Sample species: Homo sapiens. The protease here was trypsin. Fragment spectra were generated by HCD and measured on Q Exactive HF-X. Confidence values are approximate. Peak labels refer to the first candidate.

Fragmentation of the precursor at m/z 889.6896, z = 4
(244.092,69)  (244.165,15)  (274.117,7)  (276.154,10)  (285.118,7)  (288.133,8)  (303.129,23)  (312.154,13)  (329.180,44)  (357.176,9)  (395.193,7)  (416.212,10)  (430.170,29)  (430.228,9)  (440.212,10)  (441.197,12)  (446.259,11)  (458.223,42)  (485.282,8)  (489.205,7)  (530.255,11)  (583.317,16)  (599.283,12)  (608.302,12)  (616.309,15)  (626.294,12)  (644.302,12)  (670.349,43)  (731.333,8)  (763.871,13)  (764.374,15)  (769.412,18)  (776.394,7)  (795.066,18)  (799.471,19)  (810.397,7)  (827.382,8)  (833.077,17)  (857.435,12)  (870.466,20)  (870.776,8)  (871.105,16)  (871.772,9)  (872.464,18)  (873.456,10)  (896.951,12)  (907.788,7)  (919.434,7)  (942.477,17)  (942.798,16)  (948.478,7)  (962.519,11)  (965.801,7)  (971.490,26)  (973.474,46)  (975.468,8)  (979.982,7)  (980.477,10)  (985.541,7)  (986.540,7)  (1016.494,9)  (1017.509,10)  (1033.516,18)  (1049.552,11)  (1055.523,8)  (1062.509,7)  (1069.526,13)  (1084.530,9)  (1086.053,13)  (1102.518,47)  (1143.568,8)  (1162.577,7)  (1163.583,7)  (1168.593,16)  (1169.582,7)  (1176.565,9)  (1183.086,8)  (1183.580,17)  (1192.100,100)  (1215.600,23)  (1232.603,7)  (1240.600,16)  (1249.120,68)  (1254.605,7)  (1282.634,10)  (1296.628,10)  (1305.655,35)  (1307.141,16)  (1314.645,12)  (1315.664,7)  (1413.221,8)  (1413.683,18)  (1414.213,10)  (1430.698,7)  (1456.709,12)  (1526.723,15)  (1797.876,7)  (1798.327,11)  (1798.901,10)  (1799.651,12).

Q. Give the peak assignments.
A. 244.092 is int. NE, 274.117 is int. WS, 276.154 is y2, 285.118 is int. SSQ-H2O, 303.129 is int. SSQ, 312.154 is b3-NH3, 329.180 is b3, 357.176 is int. LNE, 416.212 is int. SSQI, 430.170 is int. NEW, 430.228 is a4, 440.212 is b4-H2O, 441.197 is b4-NH3, 446.259 is y4, 458.223 is b4, 489.205 is int. WSSQ, 583.317 is y5, 608.302 is y11(2+), 616.309 is a5, 626.294 is b5-H2O, 644.302 is b5, 670.349 is y6, 731.333 is b6, 763.871 is y14(2+), 764.374 is y14(2+) isotope, 769.412 is y7, 795.066 is y21(3+), 833.077 is y22(3+), 870.466 is y8, 870.776 is y23(3+), 871.105 is y23(3+) isotope, 942.477 is y25(3+), 971.490 is y26(3+), 973.474 is y9, 979.982 is y17(2+), 980.477 is y17(2+) isotope, 1033.516 is y27(3+), 1055.523 is b18-NH3(2+), 1086.053 is y19(2+), 1102.518 is y10, 1143.568 is y20(2+), 1183.086 is y21-H2O(2+), 1183.580 is y21-NH3(2+), 1192.100 is y21(2+), 1215.600 is y11, 1240.600 is y22-NH3(2+), 1249.120 is y22(2+), 1305.655 is y23(2+), 1413.221 is y25(2+), 1456.709 is y26(2+)

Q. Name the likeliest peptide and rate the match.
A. TLNEWSSQINPDLVREFPDVLECTVSHAVEK
Estimated confidence: almost certain
Could also be: none close

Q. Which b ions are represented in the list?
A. b3, b4, b5 and b6.